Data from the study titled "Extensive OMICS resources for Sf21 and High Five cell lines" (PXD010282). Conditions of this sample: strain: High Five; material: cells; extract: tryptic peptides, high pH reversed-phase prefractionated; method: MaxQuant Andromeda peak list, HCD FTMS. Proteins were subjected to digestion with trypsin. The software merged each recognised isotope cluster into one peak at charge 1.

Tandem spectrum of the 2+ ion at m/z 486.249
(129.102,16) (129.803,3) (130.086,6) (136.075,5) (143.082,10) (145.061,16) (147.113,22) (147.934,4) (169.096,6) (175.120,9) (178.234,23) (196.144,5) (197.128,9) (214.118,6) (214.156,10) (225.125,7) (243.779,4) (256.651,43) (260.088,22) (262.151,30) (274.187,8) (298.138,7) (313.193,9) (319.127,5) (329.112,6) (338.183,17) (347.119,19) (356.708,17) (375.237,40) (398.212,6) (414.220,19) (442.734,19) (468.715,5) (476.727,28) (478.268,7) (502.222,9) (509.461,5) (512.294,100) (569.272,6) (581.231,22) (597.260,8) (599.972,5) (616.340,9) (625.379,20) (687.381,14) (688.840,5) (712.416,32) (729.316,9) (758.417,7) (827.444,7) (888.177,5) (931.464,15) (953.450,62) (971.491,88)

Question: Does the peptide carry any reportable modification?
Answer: Negative.

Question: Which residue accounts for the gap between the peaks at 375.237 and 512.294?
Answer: Gap: 137.057 | Match: histidine (H) | Residue mass: 137.059

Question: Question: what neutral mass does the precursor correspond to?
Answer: Subtract 1.00728 from the m/z and multiply the result by 2: 970.483 Da.

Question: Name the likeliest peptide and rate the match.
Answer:
* SGDSLHISR (high, 99%)

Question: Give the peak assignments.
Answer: 145.061 b2, 175.120 y1, 256.651 y4++, 260.088 b3, 262.151 y2, 313.193 y5++, 319.127 a4, 329.112 b4-H2O, 338.183 internal SLH, 347.119 b4, 356.708 y6++, 375.237 y3, 414.220 y7++, 442.734 y8++, 512.294 y4, 569.272 a6, 597.260 b6, 625.379 y5, 712.416 y6, 827.444 y7, 971.491 prec

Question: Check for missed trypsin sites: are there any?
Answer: None present.

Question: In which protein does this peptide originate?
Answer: Uncharacterized protein LOC113507617 (LOC113507617, A0A7E5X1D7, Trichoplusia ni), residues 64 to 72.